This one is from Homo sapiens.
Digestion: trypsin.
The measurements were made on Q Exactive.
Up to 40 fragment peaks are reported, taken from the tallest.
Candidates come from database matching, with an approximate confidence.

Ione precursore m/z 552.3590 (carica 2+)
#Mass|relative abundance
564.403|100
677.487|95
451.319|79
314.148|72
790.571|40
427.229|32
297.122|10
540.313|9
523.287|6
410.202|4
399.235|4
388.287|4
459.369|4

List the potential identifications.
NAQIILK(tmtpro)
Chance of being right: 98%
Other candidates: none

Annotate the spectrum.
564.403,y2
677.487,y3
451.319,y1
314.148,b3
790.571,y4
427.229,b4
297.122,b3-NH3
540.313,b5
523.287,b5-NH3
410.202,b4-NH3
399.235,a4